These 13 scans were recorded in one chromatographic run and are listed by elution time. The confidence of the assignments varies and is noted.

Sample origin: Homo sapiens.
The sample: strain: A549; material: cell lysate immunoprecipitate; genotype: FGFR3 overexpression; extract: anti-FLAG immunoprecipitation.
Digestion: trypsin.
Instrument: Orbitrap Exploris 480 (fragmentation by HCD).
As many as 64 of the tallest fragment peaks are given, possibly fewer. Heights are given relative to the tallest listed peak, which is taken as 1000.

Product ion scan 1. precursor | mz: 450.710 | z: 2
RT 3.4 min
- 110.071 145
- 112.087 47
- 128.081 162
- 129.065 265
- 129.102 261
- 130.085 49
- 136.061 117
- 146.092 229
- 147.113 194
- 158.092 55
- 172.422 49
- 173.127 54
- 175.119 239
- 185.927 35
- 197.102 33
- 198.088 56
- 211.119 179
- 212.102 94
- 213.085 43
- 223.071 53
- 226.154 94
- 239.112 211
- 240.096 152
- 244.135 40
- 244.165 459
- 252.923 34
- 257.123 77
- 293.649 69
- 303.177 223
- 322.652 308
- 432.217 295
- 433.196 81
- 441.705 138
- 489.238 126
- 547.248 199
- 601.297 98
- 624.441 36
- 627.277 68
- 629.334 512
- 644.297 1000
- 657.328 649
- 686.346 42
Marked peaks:
175.119	y1 +R
303.177	y2 +Q
432.217	y3 +E
547.248	y4 +D
644.297	y5 +P
322.652	y5^2
257.123	b2 +QQ
158.092	y1-NH3
627.277	y5-NH3
239.112	b2-H2O
240.096	b2-NH3
441.705	precursor-H2O^2
213.085	int(PD)
112.087	immonium R-NH3
Top candidate: QQPDEQR
Posterior probability: 99%

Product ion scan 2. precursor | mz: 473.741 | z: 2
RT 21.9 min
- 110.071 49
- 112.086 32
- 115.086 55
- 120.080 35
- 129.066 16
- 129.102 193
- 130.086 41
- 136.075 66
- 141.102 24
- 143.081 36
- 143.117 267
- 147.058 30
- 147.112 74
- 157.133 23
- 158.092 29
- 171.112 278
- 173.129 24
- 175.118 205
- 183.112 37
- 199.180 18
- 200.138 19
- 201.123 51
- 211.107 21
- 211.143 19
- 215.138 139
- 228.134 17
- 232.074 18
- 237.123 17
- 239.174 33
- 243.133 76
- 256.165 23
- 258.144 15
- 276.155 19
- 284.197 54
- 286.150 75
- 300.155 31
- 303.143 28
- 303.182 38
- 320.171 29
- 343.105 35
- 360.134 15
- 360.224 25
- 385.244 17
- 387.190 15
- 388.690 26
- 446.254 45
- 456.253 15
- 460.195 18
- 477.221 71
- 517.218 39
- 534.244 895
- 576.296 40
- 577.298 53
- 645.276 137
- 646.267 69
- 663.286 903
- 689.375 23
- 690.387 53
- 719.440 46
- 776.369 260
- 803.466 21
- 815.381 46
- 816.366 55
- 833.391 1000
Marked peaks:
175.118	y1 +R
477.221	y3 +C[+71.0371]Q
534.244	y4 +G
663.286	y5 +E
776.369	y6 +L
388.690	y6^2
833.391	y7 +G
171.112	b2 +LG
284.197	b3 +L
158.092	y1-NH3
286.150	y2-NH3
460.195	y3-NH3
517.218	y4-NH3
645.276	y5-H2O
815.381	y7-H2O
816.366	y7-NH3
143.117	a2
215.138	int(LE-CO)
232.074	int(GC[+71.0371])
243.133	int(LE)
300.155	int(GLE)
360.134	int(GC[+71.0371]Q)
112.086	immonium R-NH3
Top candidate: LGLEGC[+71.0371]QR
Posterior probability: 90%

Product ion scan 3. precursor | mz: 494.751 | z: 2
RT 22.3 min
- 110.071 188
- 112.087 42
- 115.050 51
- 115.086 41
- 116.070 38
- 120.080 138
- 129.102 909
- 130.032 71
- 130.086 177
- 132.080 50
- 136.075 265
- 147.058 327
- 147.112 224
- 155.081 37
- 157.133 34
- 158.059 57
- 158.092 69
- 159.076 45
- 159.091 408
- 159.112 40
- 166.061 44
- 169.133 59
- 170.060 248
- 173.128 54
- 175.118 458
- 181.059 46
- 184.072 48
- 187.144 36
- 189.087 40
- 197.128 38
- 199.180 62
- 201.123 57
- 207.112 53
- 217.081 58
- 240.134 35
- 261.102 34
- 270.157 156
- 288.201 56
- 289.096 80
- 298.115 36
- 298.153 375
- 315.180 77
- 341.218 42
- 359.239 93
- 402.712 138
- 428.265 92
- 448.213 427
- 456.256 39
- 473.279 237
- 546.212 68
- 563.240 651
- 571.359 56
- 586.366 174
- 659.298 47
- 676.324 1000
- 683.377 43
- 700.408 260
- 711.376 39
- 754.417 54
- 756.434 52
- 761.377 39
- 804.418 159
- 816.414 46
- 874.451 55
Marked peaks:
175.118	y1 +R
288.201	y2 +I
359.239	y3 +A
473.279	y4 +N
586.366	y5 +I
700.408	y6 +N
874.451	y7 +C[+71.0371]
115.050	b2 +GG
289.096	b3 +C[+71.0371]
158.092	y1-NH3
456.256	y4-NH3
683.377	y6-NH3
261.102	a3
112.087	immonium R-NH3
Top candidate: GGC[+71.0371]NINAIR
Posterior probability: 90%

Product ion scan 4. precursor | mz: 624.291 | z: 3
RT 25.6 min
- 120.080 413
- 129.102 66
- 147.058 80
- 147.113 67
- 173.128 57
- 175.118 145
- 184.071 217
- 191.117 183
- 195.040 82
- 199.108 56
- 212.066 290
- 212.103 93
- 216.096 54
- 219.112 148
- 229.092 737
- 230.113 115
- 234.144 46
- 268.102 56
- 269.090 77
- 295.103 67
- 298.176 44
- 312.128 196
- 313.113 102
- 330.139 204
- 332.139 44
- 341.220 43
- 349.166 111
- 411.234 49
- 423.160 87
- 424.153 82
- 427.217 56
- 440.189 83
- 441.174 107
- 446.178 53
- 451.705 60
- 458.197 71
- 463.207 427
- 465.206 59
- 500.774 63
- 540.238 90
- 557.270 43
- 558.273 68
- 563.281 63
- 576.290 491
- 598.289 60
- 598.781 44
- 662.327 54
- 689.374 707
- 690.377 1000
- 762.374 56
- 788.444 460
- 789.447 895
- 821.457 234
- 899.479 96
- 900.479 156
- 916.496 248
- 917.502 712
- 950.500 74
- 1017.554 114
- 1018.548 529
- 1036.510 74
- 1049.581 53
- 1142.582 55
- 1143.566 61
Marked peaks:
147.113	y1 +K
234.144	y2 +S
1036.510	y9
662.327	y11^2 +C[+71.0371]L
762.374	y13^2 +AE
219.112	b2 +FA
129.102	y1-H2O
330.139	b3-H2O
191.117	a2
120.080	immonium F
Top candidate: FAEAEC[+71.0371]LAESHQHLSK
Posterior probability: 90%
Looks chimeric with: TPVEPEVAIHR (2+, m/z 624.34): y1 175.118, b2 199.108, b3 298.176, b4 427.217, y7 821.457, y8 950.500

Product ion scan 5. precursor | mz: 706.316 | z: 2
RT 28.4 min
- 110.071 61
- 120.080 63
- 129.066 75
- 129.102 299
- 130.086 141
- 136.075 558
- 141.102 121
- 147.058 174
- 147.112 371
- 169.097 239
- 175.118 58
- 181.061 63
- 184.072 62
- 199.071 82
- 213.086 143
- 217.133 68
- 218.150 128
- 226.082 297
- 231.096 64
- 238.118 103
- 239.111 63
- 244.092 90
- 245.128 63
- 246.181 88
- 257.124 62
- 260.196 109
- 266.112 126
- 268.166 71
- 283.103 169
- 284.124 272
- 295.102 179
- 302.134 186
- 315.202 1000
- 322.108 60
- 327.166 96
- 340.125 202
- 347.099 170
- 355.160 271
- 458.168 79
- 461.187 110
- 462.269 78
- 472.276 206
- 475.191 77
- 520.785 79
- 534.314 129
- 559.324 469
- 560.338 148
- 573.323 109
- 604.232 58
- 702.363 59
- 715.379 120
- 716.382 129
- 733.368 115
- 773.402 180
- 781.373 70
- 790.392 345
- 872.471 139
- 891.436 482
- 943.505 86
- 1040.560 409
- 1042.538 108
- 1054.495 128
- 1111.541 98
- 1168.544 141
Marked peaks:
147.112	y1 +K
218.150	y2 +A
315.202	y3 +P
462.269	y4 +F
559.324	y5 +P
733.368	y6 +C[+71.0371]
790.392	y7 +G
891.436	y8 +T
1054.495	y9 +Y
1168.544	y11 +GG
244.092	b2 +EN
129.102	y1-H2O
130.086	y1-NH3
226.082	b2-H2O
283.103	b3-H2O
340.125	b4-H2O
604.232	b6-H2O
141.102	int(PA-CO)
169.097	int(PA)
217.133	int(PF-CO)
245.128	int(PF)
120.080	immonium F
136.075	immonium Y
Top candidate: ENGGYTGC[+71.0371]PFPAK
Posterior probability: 90%

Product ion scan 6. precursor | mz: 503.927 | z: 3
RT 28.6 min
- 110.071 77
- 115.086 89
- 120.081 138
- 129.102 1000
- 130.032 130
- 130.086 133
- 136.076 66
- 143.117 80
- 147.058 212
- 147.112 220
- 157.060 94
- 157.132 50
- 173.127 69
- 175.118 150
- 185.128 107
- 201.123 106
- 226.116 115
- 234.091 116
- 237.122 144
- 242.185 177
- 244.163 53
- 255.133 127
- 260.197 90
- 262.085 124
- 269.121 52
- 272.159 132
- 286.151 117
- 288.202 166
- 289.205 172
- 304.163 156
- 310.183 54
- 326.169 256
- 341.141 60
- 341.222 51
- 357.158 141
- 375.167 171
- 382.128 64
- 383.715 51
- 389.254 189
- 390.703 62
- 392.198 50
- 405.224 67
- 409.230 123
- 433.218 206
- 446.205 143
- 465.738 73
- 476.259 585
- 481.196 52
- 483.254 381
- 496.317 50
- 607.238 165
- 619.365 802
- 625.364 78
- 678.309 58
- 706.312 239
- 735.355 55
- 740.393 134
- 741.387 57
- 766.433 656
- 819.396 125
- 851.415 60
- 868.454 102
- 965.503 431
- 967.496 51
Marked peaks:
147.112	y1 +K
260.197	y2 +I
496.317	y4 +HV
625.364	y5 +E
740.393	y6 +D
868.454	y7 +Q
965.503	y8 +P
483.254	y8^2
262.085	b2 +C[+71.0371]S
375.167	b3 +L
446.205	b4 +A
129.102	y1-H2O
130.086	y1-NH3
242.185	y2-H2O
851.415	y7-NH3
357.158	b3-H2O
147.058	a1
234.091	a2
272.159	int(SLA)
706.312	int(PQDEHV)
110.071	immonium H
Top candidate: C[+71.0371]SLAVPQDEHVIK
Posterior probability: 90%

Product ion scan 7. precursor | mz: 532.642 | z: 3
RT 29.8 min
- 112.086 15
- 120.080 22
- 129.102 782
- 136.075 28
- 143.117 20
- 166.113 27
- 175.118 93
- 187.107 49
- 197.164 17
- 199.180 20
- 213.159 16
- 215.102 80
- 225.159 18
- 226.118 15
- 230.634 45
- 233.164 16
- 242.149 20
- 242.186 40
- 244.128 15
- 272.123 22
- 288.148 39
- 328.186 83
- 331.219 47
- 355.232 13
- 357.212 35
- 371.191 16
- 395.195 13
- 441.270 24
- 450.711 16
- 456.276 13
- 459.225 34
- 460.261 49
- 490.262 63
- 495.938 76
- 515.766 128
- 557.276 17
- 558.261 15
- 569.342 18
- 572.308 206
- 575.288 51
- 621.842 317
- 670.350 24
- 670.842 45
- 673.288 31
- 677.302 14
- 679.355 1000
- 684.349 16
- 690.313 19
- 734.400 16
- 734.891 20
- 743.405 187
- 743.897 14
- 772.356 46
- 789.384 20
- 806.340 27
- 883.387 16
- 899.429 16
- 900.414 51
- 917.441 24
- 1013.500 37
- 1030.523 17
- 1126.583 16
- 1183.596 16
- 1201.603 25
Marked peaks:
129.102	y1-H2O
187.107	y2-NH3
743.405	b7-NH3
136.075	immonium Y
Top candidate: IYKIGQGYLIKDGK
Posterior probability: 60%
Alternative assignments: something unlisted - 40%
Looks chimeric with: LKDVLLQVDDERR (3+, m/z 533.63): y1 175.118, b2 242.186, y2 331.219, b3 357.212, y3 460.261, y4 575.288, y5 690.313, y6 789.384, y7 917.441, y8 1030.523

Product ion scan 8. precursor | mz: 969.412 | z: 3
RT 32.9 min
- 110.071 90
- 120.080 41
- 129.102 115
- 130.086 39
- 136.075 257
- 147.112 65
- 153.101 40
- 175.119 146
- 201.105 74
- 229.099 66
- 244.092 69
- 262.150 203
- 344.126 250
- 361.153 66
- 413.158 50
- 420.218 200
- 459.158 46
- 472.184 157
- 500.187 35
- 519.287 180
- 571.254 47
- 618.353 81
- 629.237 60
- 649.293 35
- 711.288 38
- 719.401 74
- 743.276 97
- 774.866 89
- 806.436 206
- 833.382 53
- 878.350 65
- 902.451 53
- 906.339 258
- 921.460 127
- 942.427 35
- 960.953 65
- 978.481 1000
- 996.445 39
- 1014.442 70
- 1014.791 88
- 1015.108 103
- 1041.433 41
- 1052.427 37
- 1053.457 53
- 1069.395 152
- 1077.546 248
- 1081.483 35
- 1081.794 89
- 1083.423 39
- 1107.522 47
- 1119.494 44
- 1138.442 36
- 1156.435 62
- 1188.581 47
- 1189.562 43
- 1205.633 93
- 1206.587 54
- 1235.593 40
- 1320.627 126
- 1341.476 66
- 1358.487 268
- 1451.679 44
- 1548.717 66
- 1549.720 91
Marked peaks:
175.119	y1 +R
262.150	y2 +S
420.218	y4 +GT
519.287	y5 +V
618.353	y6 +V
719.401	y7 +T
806.436	y8 +S
921.460	y9 +D
978.481	y10 +G
1077.546	y11 +V
1320.627	y13 +DQ
1451.679	y14 +M
1548.717	y15 +P
774.866	y15^2
413.158	b3 +C[+71.0371]TH
500.187	b4 +S
629.237	b5 +E
743.276	b6 +N
906.339	b7 +Y
1069.395	b8 +Y
1156.435	b9 +S
1358.487	b11 +SD
1188.581	y12-NH3
1341.476	b11-NH3
201.105	int(PM-CO)
229.099	int(PM)
244.092	int(EN)
344.126	int(DPM)
472.184	int(PMDQ)
571.254	int(PMDQV)
110.071	immonium H
136.075	immonium Y
1549.720	y15 M+1
Top candidate: C[+71.0371]THSENYYSSDPMDQVGDSTVVGTSR
Posterior probability: 90%

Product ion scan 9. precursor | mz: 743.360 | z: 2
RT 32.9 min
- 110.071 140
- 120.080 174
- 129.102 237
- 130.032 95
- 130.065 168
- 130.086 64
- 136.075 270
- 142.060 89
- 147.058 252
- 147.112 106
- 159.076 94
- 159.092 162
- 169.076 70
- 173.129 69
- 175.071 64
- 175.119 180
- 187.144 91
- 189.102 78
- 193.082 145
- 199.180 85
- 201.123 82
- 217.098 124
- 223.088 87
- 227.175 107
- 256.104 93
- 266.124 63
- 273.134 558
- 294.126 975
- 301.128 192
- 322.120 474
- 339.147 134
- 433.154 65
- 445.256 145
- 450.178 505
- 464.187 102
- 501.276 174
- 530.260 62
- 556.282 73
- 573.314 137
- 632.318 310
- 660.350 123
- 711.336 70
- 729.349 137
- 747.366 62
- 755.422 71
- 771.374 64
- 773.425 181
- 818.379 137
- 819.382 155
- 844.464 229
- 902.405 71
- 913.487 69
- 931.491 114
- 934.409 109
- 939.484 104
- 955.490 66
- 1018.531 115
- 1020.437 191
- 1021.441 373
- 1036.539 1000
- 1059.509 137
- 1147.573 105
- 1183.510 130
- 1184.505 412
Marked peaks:
193.082	y2 +SS
729.349	y7
939.484	y9 +PI
1036.539	y10 +P
322.120	b2 +C[+71.0371]F
450.178	b3 +Q
175.071	y2-H2O
711.336	y7-H2O
1018.531	y10-H2O
1147.573	y11-NH3
433.154	b3-NH3
147.058	a1
294.126	a2
445.256	int(PPIH)
573.314	int(PPIHQ)
110.071	immonium H
120.080	immonium F
Top candidate: C[+71.0371]FQPPIHQSLASS
Posterior probability: 90%

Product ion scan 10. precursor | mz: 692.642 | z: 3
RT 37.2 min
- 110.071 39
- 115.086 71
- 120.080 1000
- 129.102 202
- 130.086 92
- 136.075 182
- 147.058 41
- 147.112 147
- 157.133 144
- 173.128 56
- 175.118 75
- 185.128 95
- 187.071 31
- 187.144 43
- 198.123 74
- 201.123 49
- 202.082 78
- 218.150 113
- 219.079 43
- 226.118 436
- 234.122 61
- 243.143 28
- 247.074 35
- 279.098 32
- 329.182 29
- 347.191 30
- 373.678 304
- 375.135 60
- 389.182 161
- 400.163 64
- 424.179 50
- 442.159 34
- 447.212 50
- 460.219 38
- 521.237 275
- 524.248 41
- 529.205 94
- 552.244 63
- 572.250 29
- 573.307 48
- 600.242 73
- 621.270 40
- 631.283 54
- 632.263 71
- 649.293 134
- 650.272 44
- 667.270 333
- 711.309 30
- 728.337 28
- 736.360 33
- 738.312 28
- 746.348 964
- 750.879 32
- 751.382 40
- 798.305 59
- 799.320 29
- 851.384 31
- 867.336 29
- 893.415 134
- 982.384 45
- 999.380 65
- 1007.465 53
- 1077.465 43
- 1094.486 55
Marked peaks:
147.112	y1 +K
218.150	y2 +A
347.191	y3 +E
521.237	y4 +C[+71.0371]
649.293	y5 +Q
746.348	y6 +P
373.678	y6^2
893.415	y7 +F
447.212	y7^2
1007.465	y8 +N
1094.486	y9 +S
185.128	b2 +IA
573.307	b5 +PQY
736.360	b6 +Y
851.384	b7 +D
129.102	y1-H2O
130.086	y1-NH3
201.123	y2-NH3
329.182	y3-H2O
631.283	y5-H2O
632.263	y5-NH3
728.337	y6-H2O
1077.465	y9-NH3
157.133	a2
198.123	int(PQ-CO)
202.082	int(SN)
219.079	int(MS)
226.118	int(PQ)
247.074	int(DM)
279.098	int(YD)
375.135	int(C[+71.0371]EA)
389.182	int(PQY)
400.163	int(PQC[+71.0371])
442.159	int(YYD)
460.219	int(APQY)
529.205	int(PQC[+71.0371]E)
552.244	int(PQYY)
600.242	int(PQC[+71.0371]EA)
667.270	int(PQYYD)
798.305	int(PQYYDM)
120.080	immonium F
136.075	immonium Y
Top candidate: IAPQYYDMSNFPQC[+71.0371]EAK
Posterior probability: 90%

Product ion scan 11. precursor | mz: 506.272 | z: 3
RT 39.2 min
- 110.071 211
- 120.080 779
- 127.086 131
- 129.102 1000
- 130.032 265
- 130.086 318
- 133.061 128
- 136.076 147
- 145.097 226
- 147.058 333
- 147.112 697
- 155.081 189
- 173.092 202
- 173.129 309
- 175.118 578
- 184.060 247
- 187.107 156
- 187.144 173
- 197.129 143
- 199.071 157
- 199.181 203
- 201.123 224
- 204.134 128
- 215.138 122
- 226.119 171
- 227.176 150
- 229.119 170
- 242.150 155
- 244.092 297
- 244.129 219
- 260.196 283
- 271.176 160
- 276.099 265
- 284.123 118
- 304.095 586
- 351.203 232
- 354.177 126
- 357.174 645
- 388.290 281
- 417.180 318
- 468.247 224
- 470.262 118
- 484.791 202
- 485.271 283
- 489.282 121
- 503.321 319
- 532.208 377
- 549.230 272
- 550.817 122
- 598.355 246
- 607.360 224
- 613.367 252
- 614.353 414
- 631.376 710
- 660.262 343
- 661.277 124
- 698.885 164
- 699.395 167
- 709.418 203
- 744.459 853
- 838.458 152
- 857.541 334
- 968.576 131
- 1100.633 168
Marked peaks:
147.112	y1 +K
260.196	y2 +I
388.290	y3 +K
503.321	y4 +D
631.376	y5 +Q
744.459	y6 +L
857.541	y7 +L
1100.633	y9 +DQ
550.817	y9^2
607.360	y10^2 +L
304.095	b2 +C[+71.0371]E
417.180	b3 +L
532.208	b4 +D
660.262	b5 +Q
129.102	y1-H2O
130.086	y1-NH3
613.367	y5-H2O
614.353	y5-NH3
968.576	y8-NH3
484.791	y8-NH3^2
598.355	y10-H2O^2
147.058	a1
276.099	a2
199.181	int(LL-CO)
201.123	int(LD-CO)
227.176	int(LL)
229.119	int(LD)
242.150	int(QL)
244.092	int(DQ)
244.129	int(DK)
357.174	int(LDQ)
470.262	int(LDQL)
485.271	int(LQDK)
Top candidate: C[+71.0371]ELDQLLQDKIK
Posterior probability: 90%

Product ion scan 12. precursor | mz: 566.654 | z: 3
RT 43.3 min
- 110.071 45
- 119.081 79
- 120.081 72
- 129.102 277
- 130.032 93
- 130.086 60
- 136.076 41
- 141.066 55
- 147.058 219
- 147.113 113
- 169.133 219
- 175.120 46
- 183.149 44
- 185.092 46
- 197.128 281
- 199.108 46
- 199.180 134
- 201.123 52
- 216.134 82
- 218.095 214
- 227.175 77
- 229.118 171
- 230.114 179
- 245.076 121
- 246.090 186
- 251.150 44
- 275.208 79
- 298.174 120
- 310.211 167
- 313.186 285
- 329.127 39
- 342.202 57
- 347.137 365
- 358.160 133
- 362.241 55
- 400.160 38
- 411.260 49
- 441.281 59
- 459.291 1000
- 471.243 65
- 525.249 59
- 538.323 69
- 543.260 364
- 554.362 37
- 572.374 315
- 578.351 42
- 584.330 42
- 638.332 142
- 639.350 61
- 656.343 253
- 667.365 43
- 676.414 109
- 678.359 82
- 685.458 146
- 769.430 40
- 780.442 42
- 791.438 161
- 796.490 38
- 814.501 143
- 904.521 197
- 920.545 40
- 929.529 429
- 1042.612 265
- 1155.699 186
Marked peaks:
147.113	y1 +K
275.208	y2 +K
362.241	y3 +S
459.291	y4 +P
572.374	y5 +L
685.458	y6 +I
814.501	y7 +E
929.529	y8 +D
1042.612	y9 +I
1155.699	y10 +I
578.351	y10^2
676.414	y12^2 +PV
246.090	b2 +C[+71.0371]A
347.137	b3 +T
543.260	b5 +PV
656.343	b6 +I
769.430	b7 +I
129.102	y1-H2O
130.086	y1-NH3
441.281	y4-H2O
554.362	y5-H2O
796.490	y7-H2O
329.127	b3-H2O
525.249	b5-H2O
638.332	b6-H2O
147.058	a1
218.095	a2
169.133	int(PV-CO)
185.092	int(PS)
197.128	int(PV)
199.108	int(TP)
199.180	int(II-CO)
201.123	int(ID-CO)
216.134	int(SK)
227.175	int(II)
229.118	int(ID)
245.076	int(DE)
298.174	int(TPV)
310.211	int(PVI)
313.186	int(PSK)
342.202	int(IID)
358.160	int(IDE)
411.260	int(TPVI)
471.243	int(IIDE)
538.323	int(PVIID)
667.365	int(PVIIDE)
Top candidate: C[+71.0371]ATPVIIDEILPSKK
Posterior probability: 90%

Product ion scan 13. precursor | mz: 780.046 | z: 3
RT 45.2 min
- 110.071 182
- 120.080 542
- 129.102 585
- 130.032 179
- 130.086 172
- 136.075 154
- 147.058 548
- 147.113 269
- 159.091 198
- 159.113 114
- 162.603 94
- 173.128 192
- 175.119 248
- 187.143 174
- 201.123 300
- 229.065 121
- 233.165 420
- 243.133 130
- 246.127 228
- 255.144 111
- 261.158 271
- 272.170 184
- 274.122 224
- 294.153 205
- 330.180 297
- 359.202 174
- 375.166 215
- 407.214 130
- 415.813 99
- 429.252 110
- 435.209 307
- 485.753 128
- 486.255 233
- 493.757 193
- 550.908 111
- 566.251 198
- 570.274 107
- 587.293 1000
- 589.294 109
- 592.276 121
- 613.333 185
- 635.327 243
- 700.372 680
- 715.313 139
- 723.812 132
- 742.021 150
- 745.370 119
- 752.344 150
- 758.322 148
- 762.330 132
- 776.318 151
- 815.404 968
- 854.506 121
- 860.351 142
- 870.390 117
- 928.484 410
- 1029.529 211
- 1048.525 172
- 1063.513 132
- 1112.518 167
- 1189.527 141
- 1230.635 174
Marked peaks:
175.119	y1 +R
272.170	y2 +P
359.202	y3 +S
587.293	y5 +PM
294.153	y5^2
700.372	y6 +L
815.404	y7 +D
928.484	y8 +I
1029.529	y9 +T
1230.635	y11 +SN
261.158	b2 +FI
435.209	b3 +C[+71.0371]
635.327	b5 +VT
255.144	y2-NH3
570.274	y5-NH3
233.165	a2
407.214	a3
173.128	int(VT-CO)
201.123	int(VT)
246.127	int(C[+71.0371]V-CO)
274.122	int(C[+71.0371]V)
375.166	int(C[+71.0371]VT)
120.080	immonium F
Top candidate: FIC[+71.0371]VTPTTC[+71.0371]SNTIDLPMSPR
Posterior probability: 90%